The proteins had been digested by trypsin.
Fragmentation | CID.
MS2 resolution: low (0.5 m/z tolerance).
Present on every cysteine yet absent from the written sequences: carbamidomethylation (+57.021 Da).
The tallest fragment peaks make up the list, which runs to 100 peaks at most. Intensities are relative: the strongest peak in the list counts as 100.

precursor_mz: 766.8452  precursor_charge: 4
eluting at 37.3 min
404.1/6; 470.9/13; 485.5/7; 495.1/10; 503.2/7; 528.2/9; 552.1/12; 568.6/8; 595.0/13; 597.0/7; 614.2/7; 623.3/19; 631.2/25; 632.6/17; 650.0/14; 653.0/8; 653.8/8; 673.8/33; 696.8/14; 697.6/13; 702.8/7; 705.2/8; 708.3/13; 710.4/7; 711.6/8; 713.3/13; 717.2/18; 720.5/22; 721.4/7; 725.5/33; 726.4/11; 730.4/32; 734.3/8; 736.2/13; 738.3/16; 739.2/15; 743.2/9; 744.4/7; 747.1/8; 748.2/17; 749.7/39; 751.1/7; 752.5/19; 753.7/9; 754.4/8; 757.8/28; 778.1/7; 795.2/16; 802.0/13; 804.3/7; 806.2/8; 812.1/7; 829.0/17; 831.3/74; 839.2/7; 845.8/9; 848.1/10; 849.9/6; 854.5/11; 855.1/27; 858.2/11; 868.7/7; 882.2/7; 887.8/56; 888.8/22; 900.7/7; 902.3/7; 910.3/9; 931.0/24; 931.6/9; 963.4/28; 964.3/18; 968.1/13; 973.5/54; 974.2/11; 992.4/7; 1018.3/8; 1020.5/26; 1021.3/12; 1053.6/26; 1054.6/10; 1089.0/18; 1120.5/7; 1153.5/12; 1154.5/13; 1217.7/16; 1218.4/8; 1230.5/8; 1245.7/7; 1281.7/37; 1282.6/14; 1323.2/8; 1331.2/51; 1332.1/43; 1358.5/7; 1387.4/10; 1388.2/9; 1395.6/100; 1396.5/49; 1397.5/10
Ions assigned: 404.1 = y3+, 503.2 = y4+, 631.2 = y6+, 708.3 = b6+, 725.5 = b13++, 845.8 = b16++, 910.3 = b17++, 1053.6 = b20++, 1089.0 = b21++, 1153.5 = b22++, 1217.7 = b23++, 1281.7 = b25++, 1331.2 = b26++, 1395.6 = b27++
Suggested sequence: ETPWHGQGQDQGQGPSQESAAEQGAVEKQ (near certain, 98%)
Theoretical neutral mass: 3063.3554 Da; Precursor error: -1.2 ppm; Explained intensity: 22%; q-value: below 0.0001